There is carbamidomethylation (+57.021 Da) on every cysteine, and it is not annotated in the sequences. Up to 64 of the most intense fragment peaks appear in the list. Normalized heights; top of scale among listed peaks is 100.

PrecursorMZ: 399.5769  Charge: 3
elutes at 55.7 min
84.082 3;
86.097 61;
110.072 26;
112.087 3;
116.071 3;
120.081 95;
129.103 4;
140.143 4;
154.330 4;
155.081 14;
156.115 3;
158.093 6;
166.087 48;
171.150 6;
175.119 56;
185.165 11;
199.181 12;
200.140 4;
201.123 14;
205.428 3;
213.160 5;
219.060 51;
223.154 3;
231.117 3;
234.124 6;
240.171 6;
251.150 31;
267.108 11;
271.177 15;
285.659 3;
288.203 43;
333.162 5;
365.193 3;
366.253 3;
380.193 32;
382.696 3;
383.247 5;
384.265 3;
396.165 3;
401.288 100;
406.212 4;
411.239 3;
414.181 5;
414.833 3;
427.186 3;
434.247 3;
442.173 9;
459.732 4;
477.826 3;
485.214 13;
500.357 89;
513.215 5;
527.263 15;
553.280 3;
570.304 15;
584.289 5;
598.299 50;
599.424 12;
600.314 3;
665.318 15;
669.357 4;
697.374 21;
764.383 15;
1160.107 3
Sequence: LHEFAVVLLR
Probability correct: 99%
Elemental formula: C57H93N15O13 | Theoretical neutral mass: 1195.7077 Da | Cleavages seen: 8 of 9
Peak assignments: 86.097 imm L/I; 110.072 imm H; 112.087 imm R-NH3; 120.081 imm F; 158.093 y1-NH3; 175.119 y1; 185.165 internal-VL-CO; 213.160 internal-VL; 223.154 a2; 251.150 b2; 267.108 internal-HE; 271.177 y2-NH3; 288.203 y2; 380.193 b3; 384.265 y3-NH3; 396.165 internal-HEF-H2O; 401.288 y3; 414.181 internal-HEF; 485.214 internal-HEFA; 500.357 y4; 527.263 b4; 570.304 a5; 598.299 b5; 599.424 y5; 697.374 b6

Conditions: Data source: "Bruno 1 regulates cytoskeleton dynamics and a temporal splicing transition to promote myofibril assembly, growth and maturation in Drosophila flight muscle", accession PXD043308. Sample from Drosophila melanogaster. Sample details: material: flight muscle. The digesting enzyme was trypsin. Fragmentation was carried out by HCD, with Q Exactive HF as the instrument.